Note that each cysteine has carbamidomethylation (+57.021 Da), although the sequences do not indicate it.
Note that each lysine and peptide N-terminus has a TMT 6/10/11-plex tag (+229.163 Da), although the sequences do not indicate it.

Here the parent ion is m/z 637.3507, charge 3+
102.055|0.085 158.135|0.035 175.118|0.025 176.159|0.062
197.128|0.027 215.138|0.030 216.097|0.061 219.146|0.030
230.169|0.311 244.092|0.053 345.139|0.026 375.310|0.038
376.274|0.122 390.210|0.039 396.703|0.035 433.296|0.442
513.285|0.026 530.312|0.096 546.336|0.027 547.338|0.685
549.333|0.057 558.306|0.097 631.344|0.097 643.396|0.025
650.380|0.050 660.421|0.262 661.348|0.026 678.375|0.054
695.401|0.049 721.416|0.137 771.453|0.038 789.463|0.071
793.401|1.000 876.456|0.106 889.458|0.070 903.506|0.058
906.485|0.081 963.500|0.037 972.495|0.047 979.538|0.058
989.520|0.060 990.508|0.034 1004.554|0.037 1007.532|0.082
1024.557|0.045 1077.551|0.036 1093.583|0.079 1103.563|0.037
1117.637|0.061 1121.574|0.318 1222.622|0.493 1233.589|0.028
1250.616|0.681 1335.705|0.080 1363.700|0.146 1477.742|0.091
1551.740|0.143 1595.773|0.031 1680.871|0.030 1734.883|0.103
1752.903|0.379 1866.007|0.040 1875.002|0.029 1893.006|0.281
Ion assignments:
m/z 102.055: E immonium
m/z 197.128: int(IT-H2O)
m/z 215.138: int(IT)
m/z 216.097: int(TN)
m/z 230.169: whole tag
m/z 244.092: int(NE)
m/z 345.139: int(TNE)
m/z 376.274: y_1
m/z 433.296: y_2
m/z 530.312: y_3-NH3
m/z 547.338: y_3
m/z 549.333: b_2
m/z 631.344: precursor-H2O+++
m/z 643.396: y_4-NH3
m/z 650.380: a_3
m/z 660.421: y_4
m/z 661.348: b_3-NH3
m/z 678.375: b_3
m/z 771.453: y_5-H2O
m/z 789.463: y_5
m/z 793.401: b_4
m/z 889.458: b_5-NH3
m/z 903.506: y_6
m/z 906.485: b_5
m/z 979.538: a_6
m/z 989.520: b_6-H2O
m/z 990.508: b_6-NH3
m/z 1004.554: y_7
m/z 1007.532: b_6
m/z 1093.583: a_7
m/z 1103.563: b_7-H2O
m/z 1117.637: y_8
m/z 1121.574: b_7
m/z 1222.622: a_8
m/z 1233.589: b_8-NH3
m/z 1250.616: b_8
m/z 1335.705: a_9
m/z 1363.700: b_9
m/z 1477.742: b_10
Matches:
1. YREDITNELNGK, probability 0.99
PTMs: only the fixed ones; Calculated mass: 1909.0311 Da; Bonds covered: 10 of 11; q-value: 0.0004; Source protein: 14-3-3 domain-containing protein (NEMVEDRAFT_v1g165473, A7S252); Protein positions: 88-99

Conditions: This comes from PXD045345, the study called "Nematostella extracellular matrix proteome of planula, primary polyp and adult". The sample derives from Nematostella vectensis. Experimental condition: material: decellularized mesoglea (extracellular matrix). Protease used: trypsin. Note that the instrument was Q Exactive.